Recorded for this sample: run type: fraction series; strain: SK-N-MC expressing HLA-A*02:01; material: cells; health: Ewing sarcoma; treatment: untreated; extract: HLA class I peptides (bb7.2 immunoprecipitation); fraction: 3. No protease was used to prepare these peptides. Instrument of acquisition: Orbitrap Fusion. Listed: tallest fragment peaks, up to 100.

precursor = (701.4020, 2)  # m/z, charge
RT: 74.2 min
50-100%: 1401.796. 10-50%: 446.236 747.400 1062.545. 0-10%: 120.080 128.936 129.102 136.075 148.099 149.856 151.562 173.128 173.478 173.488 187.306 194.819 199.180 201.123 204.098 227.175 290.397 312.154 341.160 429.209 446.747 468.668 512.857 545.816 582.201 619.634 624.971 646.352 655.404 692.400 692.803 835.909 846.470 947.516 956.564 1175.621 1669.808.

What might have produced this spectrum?
LLLDTVTSIPSSR
Reliability: high

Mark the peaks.
a2 = 199.18 | b2 = 227.18 | y4-NH3 = 429.21 | y4 = 446.24 | y6 = 646.35 | b6 = 655.40 | prec-H2O++ = 692.40 | y7 = 747.40 | y8 = 846.47 | y9 = 947.52 | b9 = 956.56 | y10 = 1062.55 | y11 = 1175.62 | prec = 1401.80

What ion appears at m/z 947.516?
You are looking at y9 at m/z 947.516, which corresponds to the last 9 residues (TVTSIPSSR), charge 1+.

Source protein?
Microtubule-associated protein 1A (MAP1A, P78559), residues 867 to 879.

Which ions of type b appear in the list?
b2, b6 and b9.

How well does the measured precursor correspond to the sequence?
That is an error of +1.4 ppm, since the calculated m/z is 701.4010.